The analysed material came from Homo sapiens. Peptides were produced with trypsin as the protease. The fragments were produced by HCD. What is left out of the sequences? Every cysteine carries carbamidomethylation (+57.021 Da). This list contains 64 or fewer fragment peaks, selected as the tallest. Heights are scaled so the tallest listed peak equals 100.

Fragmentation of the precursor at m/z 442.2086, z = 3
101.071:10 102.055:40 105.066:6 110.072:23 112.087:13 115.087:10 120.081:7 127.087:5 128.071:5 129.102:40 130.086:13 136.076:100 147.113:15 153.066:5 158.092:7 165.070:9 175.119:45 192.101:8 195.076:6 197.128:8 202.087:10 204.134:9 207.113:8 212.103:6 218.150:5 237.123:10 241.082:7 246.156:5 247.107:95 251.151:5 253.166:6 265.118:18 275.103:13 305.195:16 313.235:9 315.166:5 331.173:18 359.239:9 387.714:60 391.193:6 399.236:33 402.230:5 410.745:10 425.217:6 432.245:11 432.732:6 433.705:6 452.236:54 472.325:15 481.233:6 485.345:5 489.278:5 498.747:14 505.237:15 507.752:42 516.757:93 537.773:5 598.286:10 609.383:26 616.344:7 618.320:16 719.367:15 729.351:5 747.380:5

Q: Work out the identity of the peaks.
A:
175.119 y1 +R
391.193 y3 +SE
505.237 y4 +N
331.173 y5²⁺ +R
387.714 y6²⁺ +L
452.236 y7²⁺ +E
516.757 y8²⁺ +E
598.286 y9²⁺ +Y
158.092 y1-NH3
507.752 y8-H2O²⁺
275.103 b2-H2O
102.055 a1
265.118 a2
399.236 int(ELR)
112.087 imm(R-NH3)
136.076 imm(Y)

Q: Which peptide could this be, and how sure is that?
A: EYEELRNSER [very high]

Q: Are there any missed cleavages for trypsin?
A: The number of missed sites is 1: after R6.

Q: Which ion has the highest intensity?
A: That's imm(Y) at m/z 136.076, in other words the immonium ion of tyrosine.

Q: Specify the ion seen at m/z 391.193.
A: The annotation at m/z 391.193 is y3, which stands for the last 3 residues (SER), charge 1+.